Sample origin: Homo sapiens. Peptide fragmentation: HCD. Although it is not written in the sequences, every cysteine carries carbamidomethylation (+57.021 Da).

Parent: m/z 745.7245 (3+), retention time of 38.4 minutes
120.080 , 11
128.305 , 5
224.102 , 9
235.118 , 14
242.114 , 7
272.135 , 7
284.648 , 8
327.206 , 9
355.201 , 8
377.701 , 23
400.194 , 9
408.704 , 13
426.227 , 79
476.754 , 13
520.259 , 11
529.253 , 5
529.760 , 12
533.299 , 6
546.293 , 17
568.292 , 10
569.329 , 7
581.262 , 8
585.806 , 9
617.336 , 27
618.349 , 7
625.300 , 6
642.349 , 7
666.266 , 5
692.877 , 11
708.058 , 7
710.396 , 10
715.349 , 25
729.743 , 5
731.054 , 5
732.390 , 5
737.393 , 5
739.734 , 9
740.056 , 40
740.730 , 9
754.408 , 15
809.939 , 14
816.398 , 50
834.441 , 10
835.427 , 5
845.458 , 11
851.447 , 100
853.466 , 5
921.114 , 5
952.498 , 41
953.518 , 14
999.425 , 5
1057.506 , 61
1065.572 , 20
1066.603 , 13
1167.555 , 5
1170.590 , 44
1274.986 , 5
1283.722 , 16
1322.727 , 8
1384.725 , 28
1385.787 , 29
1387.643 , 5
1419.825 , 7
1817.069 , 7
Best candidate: RDQPAFTPSGILTPHALGSRN
Probability: 99%
Mods: none
Chemical formula: C97H155N31O30
Calculated monoisotopic mass: 2234.1556 Da
Mass error: -1.8 ppm
Explained intensity: 78%
From protein: 5'-3' exoribonuclease 2 (XRN2, Q9H0D6)
Position in protein: 427-447
Protein's organism: Homo sapiens
Identified fragments:
immonium F 120.080
int. PSG-H2O 224.102
int. PH 235.118
int. PSG 242.114
b2 272.135
b5^2 284.648
int. PSGI 355.201
y7^2 377.701
b3 400.194
b7^2 408.704
y8^2 426.227
y9^2 476.754
b10-H2O^2 520.259
b10^2 529.253
y10^2 533.299
y5 546.293
b5 568.292
int. PSGILT 569.329
b11^2 585.806
y6 617.336
y12^2 618.349
b12^2 642.349
b13^2 692.877
y14^2 710.396
b6 715.349
b14-H2O^2 732.390
precursor-H2O^3 739.734
precursor-NH3^3 740.056
y7 754.408
b7 816.398
y16^2 834.441
y8 851.447
y9 952.498
b10 1057.506
y10 1065.572
b11 1170.590
y13 1322.727
b13 1384.725